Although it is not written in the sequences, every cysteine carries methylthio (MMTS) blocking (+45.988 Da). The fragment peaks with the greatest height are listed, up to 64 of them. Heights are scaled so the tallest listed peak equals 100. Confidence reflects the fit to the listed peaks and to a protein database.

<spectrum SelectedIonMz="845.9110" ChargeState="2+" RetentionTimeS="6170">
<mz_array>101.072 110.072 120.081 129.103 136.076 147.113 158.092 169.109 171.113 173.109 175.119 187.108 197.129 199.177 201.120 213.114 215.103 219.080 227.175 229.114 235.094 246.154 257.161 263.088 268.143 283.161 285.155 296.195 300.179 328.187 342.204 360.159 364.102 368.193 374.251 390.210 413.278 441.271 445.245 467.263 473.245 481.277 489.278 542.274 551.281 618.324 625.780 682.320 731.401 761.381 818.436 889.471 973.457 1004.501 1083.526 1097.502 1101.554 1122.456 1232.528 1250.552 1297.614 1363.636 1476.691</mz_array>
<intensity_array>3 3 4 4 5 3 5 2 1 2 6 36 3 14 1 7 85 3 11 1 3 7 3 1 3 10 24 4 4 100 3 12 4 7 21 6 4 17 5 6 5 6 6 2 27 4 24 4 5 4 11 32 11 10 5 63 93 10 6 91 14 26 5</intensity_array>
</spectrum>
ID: DVLICPDASLEDARK
Assignment confidence: almost certain, 99%
Elemental formula: C70H119N19O25S2 | Precursor error: +0.5 ppm | Share of listed intensity explained: 69% | Backbone bonds with an ion: 12 of 14
Assigned peaks: 129.103 (y1-H2O); 147.113 (y1); 187.108 (a2); 215.103 (b2); 227.175 (LI internal); 235.094 (IC-CO internal); 263.088 (IC internal); 328.187 (b3); 374.251 (y3); 413.278 (a4); 441.271 (b4); 445.245 (y8(2+)); 489.278 (y4); 542.274 (y10-H2O(2+)); 551.281 (y10(2+)); 618.324 (y5); 625.780 (y11(2+)); 682.320 (y12(2+)); 731.401 (y6); 818.436 (y7); 889.471 (y8); 1004.501 (y9); 1101.554 (y10); 1250.552 (y11); 1363.636 (y12)

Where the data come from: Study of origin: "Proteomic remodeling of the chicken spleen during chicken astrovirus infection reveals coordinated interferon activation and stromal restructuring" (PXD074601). organism=Gallus gallus. Digested with trypsin. Acquisition instrument: Q Exactive.